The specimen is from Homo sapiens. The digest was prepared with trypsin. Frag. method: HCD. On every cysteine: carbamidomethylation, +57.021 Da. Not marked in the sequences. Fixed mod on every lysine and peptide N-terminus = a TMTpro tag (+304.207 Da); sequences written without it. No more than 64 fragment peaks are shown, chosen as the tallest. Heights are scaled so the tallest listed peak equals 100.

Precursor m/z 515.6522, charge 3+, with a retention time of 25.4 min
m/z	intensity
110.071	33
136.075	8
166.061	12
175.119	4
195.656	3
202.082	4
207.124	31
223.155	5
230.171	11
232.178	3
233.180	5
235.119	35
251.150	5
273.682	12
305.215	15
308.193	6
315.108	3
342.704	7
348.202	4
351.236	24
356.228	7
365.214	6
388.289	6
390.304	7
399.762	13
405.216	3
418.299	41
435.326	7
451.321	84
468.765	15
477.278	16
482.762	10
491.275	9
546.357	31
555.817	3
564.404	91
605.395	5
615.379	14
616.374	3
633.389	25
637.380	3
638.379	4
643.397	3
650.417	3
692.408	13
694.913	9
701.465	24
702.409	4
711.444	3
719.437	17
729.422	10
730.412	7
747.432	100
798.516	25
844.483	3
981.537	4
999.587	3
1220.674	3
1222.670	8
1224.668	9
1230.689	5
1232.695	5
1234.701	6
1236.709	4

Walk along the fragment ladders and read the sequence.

Given a precursor m/z of 515.6522 and a charge of 3+, the neutral mass equals 1543.935 Da.

Start at 19.018 (water plus a proton) and follow the y series from the C-terminus:
y1 451.321: +432.303 = K(+304.21)
y2 564.404: +113.083 = L/I
y3 701.465: +137.061 = H
y4 798.516: +97.051 = P
y6 999.587: +201.071 = a gap that could be N + S
Delta (MH+ - last y): 545.36 = a gap that could be L/I + Q, after taking off the terminal +304.21

b ions, from the N-terminus, starting at a proton (1.007):
b1 418.299: +417.292 = L/I with the terminal +304.21
b2 546.357: +128.058 = Q
b3 633.389: +87.032 = S
b4 747.432: +114.043 = N
b5 844.483: +97.051 = P
b6 981.537: +137.054 = H
The gap from the last b ion to the whole peptide (MH+, less water) is 545.39, which corresponds to a gap that could be K(+304.21) + L/I

The matched peptide is LQSNPHLK, calculated mass 1543.933 Da. Note that the steps do not separate L from I.

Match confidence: almost certain, 99%
Labelled peaks: immonium H 110.071 | internal SN 202.082 | internal PH-CO 207.124 | internal HL-CO 223.155 | internal PH 235.119 | internal HL 251.150 | tag ion 305.215 | internal PHL 348.202 | y3 2+ 351.236 | a1 390.304 | y4 2+ 399.762 | b1 418.299 | y1 451.321 | b6-NH3 2+ 482.762 | b6 2+ 491.275 | b2 546.357 | y7-NH3 2+ 555.817 | y2 564.404 | a3 605.395 | b3-H2O 615.379 | b3 633.389 | y3 701.465 | a4 719.437 | b4-H2O 729.422 | b4-NH3 730.412 | b4 747.432 | y4 798.516 | b5 844.483 | b6 981.537 | y6 999.587